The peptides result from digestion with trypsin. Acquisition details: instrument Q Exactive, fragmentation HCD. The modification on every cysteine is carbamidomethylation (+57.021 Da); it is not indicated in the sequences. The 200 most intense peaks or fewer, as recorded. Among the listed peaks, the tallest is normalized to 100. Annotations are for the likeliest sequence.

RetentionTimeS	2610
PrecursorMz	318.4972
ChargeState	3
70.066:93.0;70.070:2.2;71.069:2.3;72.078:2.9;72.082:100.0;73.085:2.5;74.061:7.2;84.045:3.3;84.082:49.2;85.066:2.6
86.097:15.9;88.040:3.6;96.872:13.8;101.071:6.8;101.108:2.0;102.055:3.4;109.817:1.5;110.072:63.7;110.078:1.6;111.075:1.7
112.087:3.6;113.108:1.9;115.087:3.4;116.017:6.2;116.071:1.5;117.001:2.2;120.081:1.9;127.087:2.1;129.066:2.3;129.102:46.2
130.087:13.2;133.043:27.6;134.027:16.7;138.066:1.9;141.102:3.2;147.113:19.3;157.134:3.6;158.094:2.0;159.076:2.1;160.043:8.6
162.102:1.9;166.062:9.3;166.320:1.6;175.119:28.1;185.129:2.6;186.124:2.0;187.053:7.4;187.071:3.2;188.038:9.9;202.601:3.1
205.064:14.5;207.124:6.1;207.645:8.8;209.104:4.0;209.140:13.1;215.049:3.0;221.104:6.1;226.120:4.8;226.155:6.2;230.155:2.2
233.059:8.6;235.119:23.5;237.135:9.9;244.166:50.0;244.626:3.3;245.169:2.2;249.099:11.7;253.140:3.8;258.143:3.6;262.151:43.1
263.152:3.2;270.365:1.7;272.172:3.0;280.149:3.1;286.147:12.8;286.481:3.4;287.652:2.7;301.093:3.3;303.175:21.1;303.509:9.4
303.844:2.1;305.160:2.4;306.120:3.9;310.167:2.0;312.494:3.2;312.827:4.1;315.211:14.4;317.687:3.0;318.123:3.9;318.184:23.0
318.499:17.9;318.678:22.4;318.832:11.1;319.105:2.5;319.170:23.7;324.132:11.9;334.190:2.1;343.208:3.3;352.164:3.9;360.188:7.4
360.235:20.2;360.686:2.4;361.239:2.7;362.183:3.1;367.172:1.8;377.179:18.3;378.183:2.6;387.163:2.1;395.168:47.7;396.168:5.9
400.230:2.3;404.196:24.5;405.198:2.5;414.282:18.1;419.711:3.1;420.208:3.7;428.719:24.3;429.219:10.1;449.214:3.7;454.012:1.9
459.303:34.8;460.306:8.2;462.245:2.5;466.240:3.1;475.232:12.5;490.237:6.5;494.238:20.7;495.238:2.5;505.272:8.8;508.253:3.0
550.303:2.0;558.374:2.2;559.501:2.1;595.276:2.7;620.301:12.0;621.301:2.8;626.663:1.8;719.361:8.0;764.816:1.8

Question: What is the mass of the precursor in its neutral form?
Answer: Evaluating 3 × (m/z − 1.00728) gives 952.470 Da.

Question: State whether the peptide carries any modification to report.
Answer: No, nothing to report.

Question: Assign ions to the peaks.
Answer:
175.119  y1 +R
262.151  y2 +S
377.179  y3 +D
505.272  y4 +K
253.140  y4 2+
620.301  y5 +D
719.361  y6 +V
360.188  y6 2+
428.719  y7 2+ +H
286.147  y7 3+
235.119  b2 +PH
334.190  b3 +V
449.214  b4 +D
158.094  y1-NH3
244.626  y4-NH3 2+
419.711  y7-H2O 2+
420.208  y7-NH3 2+
280.149  b5-H2O 2+
207.124  a2
312.494  parent-H2O 3+
312.827  parent-NH3 3+
318.499  parent 3+
352.164  int(HVD)
70.066  immonium P
72.082  immonium V
84.082  immonium K-NH3
88.040  immonium D
101.108  immonium K
110.072  immonium H
112.087  immonium R-NH3
71.069  immonium P isotope
73.085  immonium V isotope
111.075  immonium H isotope
263.152  y2 isotope
286.481  y7 3+ isotope
318.832  parent 3+ isotope
360.686  y6 2+ isotope
378.183  y3 isotope
429.219  y7 2+ isotope
621.301  y5 isotope

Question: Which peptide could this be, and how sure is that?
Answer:
#1 PHVDKDSR (prob. 0.99)